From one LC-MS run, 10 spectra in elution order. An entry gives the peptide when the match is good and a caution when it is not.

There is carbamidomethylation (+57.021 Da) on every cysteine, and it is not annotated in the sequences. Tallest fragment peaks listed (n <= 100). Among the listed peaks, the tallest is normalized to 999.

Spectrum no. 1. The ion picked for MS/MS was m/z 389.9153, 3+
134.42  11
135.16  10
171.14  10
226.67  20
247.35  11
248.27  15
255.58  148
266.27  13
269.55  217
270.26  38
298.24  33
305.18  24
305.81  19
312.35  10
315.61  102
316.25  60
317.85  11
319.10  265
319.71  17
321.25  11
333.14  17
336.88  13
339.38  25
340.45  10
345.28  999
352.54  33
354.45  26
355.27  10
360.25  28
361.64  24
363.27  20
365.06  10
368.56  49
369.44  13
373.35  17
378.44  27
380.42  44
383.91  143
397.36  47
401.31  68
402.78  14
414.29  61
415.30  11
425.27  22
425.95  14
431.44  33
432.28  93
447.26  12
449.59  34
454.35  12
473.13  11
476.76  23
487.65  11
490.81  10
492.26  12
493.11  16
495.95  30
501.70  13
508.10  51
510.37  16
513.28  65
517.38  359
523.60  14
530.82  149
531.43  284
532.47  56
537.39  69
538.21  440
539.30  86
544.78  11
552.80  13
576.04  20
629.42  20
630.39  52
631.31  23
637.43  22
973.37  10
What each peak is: -
Peptide: no peptide assigned

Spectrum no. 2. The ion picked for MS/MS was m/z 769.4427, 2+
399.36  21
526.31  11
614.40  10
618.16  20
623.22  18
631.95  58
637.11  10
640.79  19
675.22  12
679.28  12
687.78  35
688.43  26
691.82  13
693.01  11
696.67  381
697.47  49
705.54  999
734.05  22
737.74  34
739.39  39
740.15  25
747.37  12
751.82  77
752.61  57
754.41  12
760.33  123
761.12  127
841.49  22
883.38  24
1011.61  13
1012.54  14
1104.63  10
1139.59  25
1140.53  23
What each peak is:
399.36 b3
631.95 b10(2+)
696.67 b11(2+)
760.33 prec-H2O(2+)
883.38 b7
1139.59 y9
Peptide: RLESKIREHLEK (prob. 85%)

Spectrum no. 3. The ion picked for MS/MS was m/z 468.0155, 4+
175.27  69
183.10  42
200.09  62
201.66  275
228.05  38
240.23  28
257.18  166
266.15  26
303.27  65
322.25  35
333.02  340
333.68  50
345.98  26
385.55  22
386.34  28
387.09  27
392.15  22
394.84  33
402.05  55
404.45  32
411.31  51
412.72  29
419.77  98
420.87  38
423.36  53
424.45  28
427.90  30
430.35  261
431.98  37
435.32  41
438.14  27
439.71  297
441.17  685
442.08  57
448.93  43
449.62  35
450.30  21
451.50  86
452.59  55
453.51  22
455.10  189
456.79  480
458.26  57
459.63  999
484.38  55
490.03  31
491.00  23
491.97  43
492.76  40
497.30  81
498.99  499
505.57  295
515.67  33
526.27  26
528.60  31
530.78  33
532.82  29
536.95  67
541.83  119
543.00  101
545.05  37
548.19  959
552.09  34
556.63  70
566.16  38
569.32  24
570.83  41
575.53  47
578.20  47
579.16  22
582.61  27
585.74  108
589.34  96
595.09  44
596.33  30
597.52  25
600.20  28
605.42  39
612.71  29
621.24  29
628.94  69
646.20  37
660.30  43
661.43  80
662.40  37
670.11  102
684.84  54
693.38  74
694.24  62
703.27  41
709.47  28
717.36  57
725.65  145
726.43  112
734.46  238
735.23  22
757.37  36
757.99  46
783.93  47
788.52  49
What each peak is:
201.66 y3(2+)
228.05 b2
303.27 y2
333.02 y8(3+)
419.77 y10(3+)
430.35 y7(2+)
484.38 b4
498.99 y8(2+)
505.57 y12(3+) or b8(2+)
548.19 y13(3+)
585.74 y14(3+)
660.30 y5
670.11 b11(2+)
725.65 b12-H2O(2+)
734.46 b12(2+)
788.52 y6
Peptide: NLKKEFLHAQEEVKR (prob. 99%)

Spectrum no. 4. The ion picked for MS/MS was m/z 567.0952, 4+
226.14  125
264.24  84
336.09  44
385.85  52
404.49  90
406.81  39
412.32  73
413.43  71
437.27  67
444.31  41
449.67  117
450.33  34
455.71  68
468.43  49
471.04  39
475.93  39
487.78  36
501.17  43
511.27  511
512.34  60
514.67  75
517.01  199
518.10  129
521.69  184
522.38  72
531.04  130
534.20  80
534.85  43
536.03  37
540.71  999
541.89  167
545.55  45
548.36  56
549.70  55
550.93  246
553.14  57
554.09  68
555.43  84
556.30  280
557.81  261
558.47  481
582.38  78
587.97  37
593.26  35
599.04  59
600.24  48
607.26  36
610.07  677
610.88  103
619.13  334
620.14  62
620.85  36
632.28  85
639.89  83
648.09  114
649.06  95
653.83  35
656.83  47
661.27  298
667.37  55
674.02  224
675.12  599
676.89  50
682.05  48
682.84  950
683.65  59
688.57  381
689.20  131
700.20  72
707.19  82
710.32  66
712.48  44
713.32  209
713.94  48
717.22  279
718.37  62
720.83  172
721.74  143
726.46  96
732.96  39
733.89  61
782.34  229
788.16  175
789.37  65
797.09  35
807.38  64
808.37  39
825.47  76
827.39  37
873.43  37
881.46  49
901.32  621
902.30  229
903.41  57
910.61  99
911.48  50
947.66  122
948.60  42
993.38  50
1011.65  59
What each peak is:
517.01 b5 or y14(3+)
550.93 b11(2+)
619.13 y11(2+)
682.84 y12(2+)
688.57 y19(3+)
689.20 a7
707.19 b20(3+)
717.22 b7
718.37 b7 iso1
720.83 b14(2+)
788.16 b8
825.47 y7
901.32 b9
902.30 b9 iso1
947.66 b18(2+)
Peptide: AMSARAEAIKALVKPKEVKPK (prob. 99%)

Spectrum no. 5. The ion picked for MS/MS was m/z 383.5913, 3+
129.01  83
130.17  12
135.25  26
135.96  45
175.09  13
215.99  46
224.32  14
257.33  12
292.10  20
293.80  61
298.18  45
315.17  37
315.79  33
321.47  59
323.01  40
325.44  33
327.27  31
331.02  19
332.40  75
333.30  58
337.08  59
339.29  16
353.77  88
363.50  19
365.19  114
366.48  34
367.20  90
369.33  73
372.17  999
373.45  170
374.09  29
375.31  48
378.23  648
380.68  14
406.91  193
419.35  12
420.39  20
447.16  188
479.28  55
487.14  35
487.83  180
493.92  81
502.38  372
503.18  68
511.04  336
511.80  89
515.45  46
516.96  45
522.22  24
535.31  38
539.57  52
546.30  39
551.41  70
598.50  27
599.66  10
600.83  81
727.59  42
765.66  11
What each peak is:
129.01 y1-H2O or b2(2+)
372.17 b6(2+)
373.45 y6(2+)
447.16 y7(2+)
511.04 y8(2+)
535.31 y4
Peptide: KKFPLKIFK (prob. 45%)

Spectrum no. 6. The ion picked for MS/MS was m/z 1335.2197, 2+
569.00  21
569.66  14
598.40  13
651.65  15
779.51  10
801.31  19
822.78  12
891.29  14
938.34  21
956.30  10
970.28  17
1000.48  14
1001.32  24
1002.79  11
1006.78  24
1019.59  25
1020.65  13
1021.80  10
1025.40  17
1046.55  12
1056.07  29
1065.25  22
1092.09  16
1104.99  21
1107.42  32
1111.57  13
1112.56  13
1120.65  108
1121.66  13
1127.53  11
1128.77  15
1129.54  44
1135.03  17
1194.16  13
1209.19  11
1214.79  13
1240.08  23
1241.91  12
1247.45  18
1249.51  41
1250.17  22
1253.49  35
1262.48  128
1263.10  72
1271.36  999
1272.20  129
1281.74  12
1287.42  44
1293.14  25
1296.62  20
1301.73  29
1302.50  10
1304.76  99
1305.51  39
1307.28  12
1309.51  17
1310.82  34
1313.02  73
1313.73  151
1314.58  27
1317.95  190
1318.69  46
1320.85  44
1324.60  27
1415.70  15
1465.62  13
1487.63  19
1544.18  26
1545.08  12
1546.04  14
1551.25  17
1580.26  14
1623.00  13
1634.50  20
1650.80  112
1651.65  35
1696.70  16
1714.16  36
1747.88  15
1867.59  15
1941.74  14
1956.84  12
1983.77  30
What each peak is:
938.34 b9
1019.59 y10
1020.65 y10 iso1
1262.48 b26(2+) or b13-H2O
1301.73 y13-NH3
1318.69 y13
1650.80 b17
1651.65 b17 iso1
Peptide: IVAERPGTNSTGPAPMAPPRAPGPLSK (prob. 99%)

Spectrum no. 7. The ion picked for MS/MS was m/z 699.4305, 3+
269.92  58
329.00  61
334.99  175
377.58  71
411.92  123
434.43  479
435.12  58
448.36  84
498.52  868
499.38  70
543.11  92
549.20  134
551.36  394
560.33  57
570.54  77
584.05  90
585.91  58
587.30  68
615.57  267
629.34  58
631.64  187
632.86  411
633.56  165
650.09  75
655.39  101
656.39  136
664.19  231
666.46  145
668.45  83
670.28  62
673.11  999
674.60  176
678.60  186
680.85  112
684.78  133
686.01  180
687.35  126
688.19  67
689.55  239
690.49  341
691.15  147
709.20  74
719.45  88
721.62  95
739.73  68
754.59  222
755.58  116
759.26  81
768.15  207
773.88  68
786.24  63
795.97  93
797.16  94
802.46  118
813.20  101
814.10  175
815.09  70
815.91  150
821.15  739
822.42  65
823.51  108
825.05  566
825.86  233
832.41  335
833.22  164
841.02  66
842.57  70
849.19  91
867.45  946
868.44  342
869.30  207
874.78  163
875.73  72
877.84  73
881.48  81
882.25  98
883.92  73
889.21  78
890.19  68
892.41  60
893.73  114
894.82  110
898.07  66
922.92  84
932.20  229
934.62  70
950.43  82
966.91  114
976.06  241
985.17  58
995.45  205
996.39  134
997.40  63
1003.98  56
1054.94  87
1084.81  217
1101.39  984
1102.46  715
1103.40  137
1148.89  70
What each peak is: -
Peptide: none found

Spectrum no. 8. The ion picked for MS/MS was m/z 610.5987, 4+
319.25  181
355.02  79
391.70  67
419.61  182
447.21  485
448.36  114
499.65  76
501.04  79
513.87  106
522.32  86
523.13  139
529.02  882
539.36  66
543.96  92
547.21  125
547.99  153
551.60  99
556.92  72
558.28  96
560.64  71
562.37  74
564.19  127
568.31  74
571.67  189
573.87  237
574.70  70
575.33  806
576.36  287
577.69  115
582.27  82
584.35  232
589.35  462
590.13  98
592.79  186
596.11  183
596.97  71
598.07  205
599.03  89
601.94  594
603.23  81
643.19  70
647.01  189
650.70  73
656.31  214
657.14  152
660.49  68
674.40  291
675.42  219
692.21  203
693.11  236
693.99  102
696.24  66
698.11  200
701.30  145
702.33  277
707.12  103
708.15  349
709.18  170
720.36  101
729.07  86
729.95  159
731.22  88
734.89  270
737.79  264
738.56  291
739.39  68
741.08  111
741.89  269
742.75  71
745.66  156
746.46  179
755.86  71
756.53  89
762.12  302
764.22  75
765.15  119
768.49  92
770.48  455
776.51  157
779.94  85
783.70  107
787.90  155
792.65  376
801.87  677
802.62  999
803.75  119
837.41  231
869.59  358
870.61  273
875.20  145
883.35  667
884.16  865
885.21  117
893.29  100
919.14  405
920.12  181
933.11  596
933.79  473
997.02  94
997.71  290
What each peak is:
319.25 y3
447.21 y4 or b4
513.87 b9(2+)
558.28 y5-NH3
575.33 y5
576.36 y5 iso1
589.35 b15(3+)
603.23 b5
656.31 b12(2+) or y6-H2O
674.40 y6
801.87 b14(2+)
837.41 y7
883.35 b15(2+)
919.14 y16(2+)
933.11 b16(2+)
997.02 y17(2+) or b17(2+)
Peptide: ISVFRPGLRDVAYQYVKKGSR (prob. 99%)

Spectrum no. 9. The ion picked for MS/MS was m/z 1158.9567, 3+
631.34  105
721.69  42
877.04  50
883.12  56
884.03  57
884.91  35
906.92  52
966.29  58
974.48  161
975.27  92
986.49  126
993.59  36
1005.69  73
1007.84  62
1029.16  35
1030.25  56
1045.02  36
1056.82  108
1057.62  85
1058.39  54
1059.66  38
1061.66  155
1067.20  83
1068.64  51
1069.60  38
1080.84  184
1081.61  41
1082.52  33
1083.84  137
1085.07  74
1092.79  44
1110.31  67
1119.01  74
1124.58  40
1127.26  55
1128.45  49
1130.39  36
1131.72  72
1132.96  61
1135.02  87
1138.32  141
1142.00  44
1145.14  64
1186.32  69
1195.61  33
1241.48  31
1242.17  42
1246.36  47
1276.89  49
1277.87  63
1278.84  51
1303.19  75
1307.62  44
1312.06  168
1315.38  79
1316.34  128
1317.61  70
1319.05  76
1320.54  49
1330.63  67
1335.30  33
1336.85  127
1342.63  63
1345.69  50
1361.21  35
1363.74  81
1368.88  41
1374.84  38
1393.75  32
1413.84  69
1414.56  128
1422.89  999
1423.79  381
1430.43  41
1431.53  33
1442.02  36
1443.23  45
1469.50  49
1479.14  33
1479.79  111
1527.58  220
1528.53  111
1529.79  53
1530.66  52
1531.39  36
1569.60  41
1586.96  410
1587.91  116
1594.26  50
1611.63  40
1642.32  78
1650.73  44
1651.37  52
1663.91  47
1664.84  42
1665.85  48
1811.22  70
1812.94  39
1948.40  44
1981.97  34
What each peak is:
631.34 b5
974.48 b18(2+)
986.49 y28(3+)
993.59 b9
1080.84 b20(2+)
1083.84 y30(3+)
1145.14 b21(2+)
1345.69 y25(2+)
1422.89 y27(2+)
1479.14 y28(2+)
1527.58 y14
1528.53 y14 iso1
1586.96 b30(2+)
1650.73 b31(2+)
1981.97 y18
Peptide: ILYKLPGHAGSINEVAFHPDEPIIISASSDKR (prob. 99%)

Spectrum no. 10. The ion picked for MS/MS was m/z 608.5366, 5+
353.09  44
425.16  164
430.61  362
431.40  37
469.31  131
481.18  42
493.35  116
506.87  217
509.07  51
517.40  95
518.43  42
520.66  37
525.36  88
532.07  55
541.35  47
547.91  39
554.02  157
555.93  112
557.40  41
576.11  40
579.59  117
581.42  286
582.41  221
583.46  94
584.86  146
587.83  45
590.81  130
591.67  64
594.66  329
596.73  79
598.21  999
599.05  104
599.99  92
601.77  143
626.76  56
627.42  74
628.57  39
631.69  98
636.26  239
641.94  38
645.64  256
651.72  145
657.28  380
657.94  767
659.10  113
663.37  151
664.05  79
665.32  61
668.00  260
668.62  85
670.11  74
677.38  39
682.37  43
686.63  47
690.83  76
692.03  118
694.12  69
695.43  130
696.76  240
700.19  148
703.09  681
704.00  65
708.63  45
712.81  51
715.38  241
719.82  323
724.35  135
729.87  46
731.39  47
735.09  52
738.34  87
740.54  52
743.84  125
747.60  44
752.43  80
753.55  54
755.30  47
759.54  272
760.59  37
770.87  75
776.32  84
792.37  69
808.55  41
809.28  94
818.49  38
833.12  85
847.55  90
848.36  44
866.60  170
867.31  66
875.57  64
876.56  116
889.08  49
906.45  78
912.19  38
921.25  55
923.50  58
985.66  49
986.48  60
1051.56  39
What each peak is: -
Peptide: no reliable match

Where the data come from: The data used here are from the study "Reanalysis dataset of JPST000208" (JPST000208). Sample origin: Homo sapiens. SILAC-labelled cell lysates (SW480 light, SW620 heavy) mixed, digested, separated by strong cation exchange fractionation followed by reversed-phase nanoLC-MS/MS with CID on an LTQ Orbitrap Velos. Sample details: material: cultured cells; health: colorectal cancer; mixed cell lines: SW480 (non-metastatic) and SW620 (metastatic). Protease for the digest: trypsin. MS used: LTQ Orbitrap Velos. The fragment scans are low resolution (about ±0.5 m/z).